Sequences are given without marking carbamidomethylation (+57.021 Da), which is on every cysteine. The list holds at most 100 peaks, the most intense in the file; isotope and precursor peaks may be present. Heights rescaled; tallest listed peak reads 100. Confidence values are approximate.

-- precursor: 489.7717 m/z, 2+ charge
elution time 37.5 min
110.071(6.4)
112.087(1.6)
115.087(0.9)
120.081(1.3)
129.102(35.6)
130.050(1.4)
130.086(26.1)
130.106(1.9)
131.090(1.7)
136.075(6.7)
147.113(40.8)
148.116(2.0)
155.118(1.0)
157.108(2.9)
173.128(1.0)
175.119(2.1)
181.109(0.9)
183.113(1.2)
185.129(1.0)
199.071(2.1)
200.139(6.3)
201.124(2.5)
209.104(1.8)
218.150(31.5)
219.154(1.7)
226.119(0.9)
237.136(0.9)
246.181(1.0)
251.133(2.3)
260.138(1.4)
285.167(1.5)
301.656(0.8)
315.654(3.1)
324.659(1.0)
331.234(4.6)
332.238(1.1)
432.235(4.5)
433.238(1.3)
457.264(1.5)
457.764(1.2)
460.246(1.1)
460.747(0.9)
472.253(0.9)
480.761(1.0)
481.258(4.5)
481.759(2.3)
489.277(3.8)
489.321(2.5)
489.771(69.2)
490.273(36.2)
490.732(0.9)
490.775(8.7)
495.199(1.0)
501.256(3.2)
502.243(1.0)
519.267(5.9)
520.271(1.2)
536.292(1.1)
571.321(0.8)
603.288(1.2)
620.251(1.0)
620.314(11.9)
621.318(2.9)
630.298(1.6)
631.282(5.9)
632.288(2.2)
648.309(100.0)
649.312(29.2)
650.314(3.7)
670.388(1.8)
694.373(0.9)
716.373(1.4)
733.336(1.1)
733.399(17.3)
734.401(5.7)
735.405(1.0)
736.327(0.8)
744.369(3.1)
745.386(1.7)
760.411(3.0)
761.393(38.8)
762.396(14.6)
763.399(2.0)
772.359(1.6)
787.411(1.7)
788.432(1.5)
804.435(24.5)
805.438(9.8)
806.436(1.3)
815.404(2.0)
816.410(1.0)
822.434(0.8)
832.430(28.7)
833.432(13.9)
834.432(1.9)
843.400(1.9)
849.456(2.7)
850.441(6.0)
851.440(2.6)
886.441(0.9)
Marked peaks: y1 = 147.113 | y2 = 218.150 | y3 = 331.234 | y6 = 694.373 | y7 = 822.434 | b2 = 285.167 | b3 = 432.235 | b4 = 519.267 | b4++ = 260.138 | b5 = 648.309 | b5++ = 324.659 | b6 = 761.393 | b7 = 832.430 | y1-H2O = 129.102 | y1-NH3 = 130.086 | y2-H2O = 200.139 | y2-NH3 = 201.124 | b4-H2O = 501.256 | b4-NH3 = 502.243 | b4-H2O++ = 251.133 | b5-H2O = 630.298 | b5-NH3 = 631.282 | b5-H2O++ = 315.654 | b6-NH3 = 744.369 | b7-NH3 = 815.404 | a5 = 620.314 | a6 = 733.399 | a7 = 804.435 | precursor-H2O++ = 480.761 | precursor-NH3++ = 481.258 | precursor++ = 489.771 | internal-IA = 185.129 | imm. R-NH3 = 112.087 | imm. F = 120.081 | y1-H2O isotope = 130.106 | y1-NH3 isotope = 131.090 | y1 isotope = 148.116 | y2 isotope = 219.154 | y3 isotope = 332.238 | b3 isotope = 433.238 | precursor-NH3++ isotope = 481.759 | precursor++ isotope = 490.273 | precursor++ 2nd isotope = 490.775 | b4 isotope = 520.271 | a5 isotope = 621.318 | b5-NH3 isotope = 632.288 | b5 isotope = 649.312 | b5 2nd isotope = 650.314 | a6 isotope = 734.401 | a6 2nd isotope = 735.405 | b6 isotope = 762.396 | b6 2nd isotope = 763.399 | a7 isotope = 805.438 | a7 2nd isotope = 806.436 | b7-NH3 isotope = 816.410 | b7 isotope = 833.432 | b7 2nd isotope = 834.432
Match: RQFSEIAK
Posterior probability: 0.99
Elemental formula: C43H71N13O13 | Theoretical neutral mass: 977.5294 Da | Protein match: Pyruvate, phosphate dikinase (GQ588_03370, A0A857DGC1) | Location: 304-311 | Protein's organism: Dehalobacter restrictus | Precursor neutral mass: 977.529 Da | Peptide ends: one end was not made by the enzyme | Order taken from the database: none

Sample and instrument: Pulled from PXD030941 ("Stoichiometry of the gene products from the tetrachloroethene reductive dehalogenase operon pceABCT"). The sample derives from Dehalobacter restrictus. The peptides result from digestion with trypsin. Spectra were acquired by HCD fragmentation; the instrument was Orbitrap Exploris 480.